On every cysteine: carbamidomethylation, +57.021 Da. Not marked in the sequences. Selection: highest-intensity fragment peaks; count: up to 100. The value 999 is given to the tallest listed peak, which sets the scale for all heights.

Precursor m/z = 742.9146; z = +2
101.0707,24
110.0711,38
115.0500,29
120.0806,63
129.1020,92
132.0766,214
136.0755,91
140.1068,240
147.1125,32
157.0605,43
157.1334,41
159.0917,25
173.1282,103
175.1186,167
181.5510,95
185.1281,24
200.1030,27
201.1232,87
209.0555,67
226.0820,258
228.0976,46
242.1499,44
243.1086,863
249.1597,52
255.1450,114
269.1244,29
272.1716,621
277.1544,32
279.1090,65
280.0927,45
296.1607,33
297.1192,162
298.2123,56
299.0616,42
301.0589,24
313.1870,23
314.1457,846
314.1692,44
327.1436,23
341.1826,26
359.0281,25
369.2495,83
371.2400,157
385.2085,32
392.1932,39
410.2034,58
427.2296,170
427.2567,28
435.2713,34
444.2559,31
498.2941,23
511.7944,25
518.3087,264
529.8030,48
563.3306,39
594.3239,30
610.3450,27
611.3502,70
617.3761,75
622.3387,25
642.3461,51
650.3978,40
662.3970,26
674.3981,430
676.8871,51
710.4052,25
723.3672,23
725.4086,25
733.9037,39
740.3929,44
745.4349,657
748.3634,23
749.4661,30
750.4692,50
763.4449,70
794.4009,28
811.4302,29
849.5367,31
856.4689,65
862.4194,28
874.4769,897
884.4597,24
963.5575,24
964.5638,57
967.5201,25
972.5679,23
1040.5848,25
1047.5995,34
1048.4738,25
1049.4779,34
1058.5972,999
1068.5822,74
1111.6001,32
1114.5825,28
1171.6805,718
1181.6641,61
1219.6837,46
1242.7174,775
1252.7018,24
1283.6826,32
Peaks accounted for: 101.0707 Imm-Q, 120.0806 Imm-F, 157.1334 int(AL-CO), 175.1186 y1, 185.1281 int(AL), 200.1030 int(QA), 226.0820 b2-NH3, 243.1086 b2, 255.1450 y2-NH3, 272.1716 y2, 296.1607 int(K[Propionyl]E-H2O), 297.1192 b3-NH3, 298.2123 int(LK[Propionyl]), 313.1870 int(QAL), 314.1457 b3, 314.1692 int(K[Propionyl]E), 369.2495 int(ALK[Propionyl]), 371.2400 y3, 385.2085 int(K[Propionyl]EA), 410.2034 b4-NH3, 427.2296 b4, 427.2567 int(LK[Propionyl]E), 498.2941 int(ALK[Propionyl]E), 518.3087 y4, 529.8030 y9^2+, 594.3239 b5-NH3, 611.3502 b5, 617.3761 y5, 674.3981 y6, 676.8871 y12-H2O^2+, 723.3672 b6-NH3, 733.9037 parent-H2O^2+, 740.3929 b6, 745.4349 y7, 794.4009 b7-NH3, 811.4302 b7, 856.4689 y8-H2O, 874.4769 y8, 967.5201 b9, 1040.5848 y9-H2O, 1058.5972 y9, 1114.5825 b10, 1171.6805 y10, 1242.7174 y11
Interpretation: NQALK[Propionyl]EAGVFVPR - strong, 90%
Formula: C67H109N19O19
Calculated monoisotopic mass: 1483.8147 Da
Backbone bonds with an ion: 11 of 12
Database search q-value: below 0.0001
Neutral mass: 1483.815 Da
Stretches of unproven order: N1-Q2

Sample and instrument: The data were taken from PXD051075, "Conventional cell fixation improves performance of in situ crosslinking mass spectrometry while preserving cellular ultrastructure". Organisms in this study: Escherichia coli and Homo sapiens. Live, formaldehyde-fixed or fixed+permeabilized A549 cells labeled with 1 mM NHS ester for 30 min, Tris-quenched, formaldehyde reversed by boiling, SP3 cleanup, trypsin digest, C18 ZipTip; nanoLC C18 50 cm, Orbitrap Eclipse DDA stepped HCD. Protease used: trypsin. For these measurements the instrument was Orbitrap Eclipse and fragmentation was done by HCD.